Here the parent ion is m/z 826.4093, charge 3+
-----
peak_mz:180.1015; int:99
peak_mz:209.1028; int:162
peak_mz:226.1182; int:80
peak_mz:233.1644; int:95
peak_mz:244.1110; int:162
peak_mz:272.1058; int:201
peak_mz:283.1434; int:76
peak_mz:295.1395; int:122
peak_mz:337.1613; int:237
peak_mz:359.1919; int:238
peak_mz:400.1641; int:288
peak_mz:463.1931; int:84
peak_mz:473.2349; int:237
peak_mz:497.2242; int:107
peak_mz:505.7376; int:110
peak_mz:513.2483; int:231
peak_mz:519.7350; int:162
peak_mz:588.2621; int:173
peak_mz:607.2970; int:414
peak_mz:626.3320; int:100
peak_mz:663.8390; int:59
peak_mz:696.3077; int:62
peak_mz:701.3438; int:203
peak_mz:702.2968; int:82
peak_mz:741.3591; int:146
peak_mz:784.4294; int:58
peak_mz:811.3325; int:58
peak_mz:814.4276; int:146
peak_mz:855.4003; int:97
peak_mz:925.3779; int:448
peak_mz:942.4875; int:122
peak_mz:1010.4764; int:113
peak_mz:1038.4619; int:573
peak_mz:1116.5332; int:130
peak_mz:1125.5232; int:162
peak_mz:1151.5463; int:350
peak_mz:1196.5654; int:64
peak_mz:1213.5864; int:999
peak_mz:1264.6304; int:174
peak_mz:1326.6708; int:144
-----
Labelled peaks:
359.1919  y3
180.1015  y3²⁺
473.2349  y4
588.2621  y5
701.3438  y6
814.4276  y7
942.4875  y8
1116.5332  y9
1213.5864  y10
607.2970  y10²⁺
1326.6708  y11
663.8390  y11²⁺
209.1028  b2
337.1613  b3
696.3077  b6
811.3325  b7
925.3779  b8
463.1931  b8²⁺
1038.4619  b9
519.7350  b9²⁺
1151.5463  b10
1264.6304  b11
1196.5654  y10-NH3
226.1182  int QP
244.1110  int PC[+71.0371]-CO
272.1058  int PC[+71.0371]
400.1641  int PC[+71.0371]Q
513.2483  int LPC[+71.0371]Q
626.3320  int PC[+71.0371]QII
741.3591  int PC[+71.0371]QIID
Leading candidate: AHQPFDDNLLLPC[+71.0371]QIIDNPDK
Certainty: 90%
Alternatives: none found
Modified residues: propionamide on C13 | Formula: C109H169N29O35S | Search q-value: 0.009 | Protein: Fe-S oxidoreductase (COPRO5265_1239, B5Y9U8) | Location: 376-396 | Precursor neutral mass: 2476.206 Da | Residues the ladder does not order: A1-H2, P4-D6, P19-K21

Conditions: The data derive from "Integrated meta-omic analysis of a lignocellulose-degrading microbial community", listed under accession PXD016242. Experimental condition: organism: SEM1b microbial consortium (Ruminiclostridium thermocellum, Coprothermobacter proteolyticus, Methanothermobacter thermautotrophicus and others); material: cells from culture; medium: spruce cellulose medium; time: 18 h. The peptides result from digestion with trypsin. Instrument: Q Exactive; fragmentation: HCD.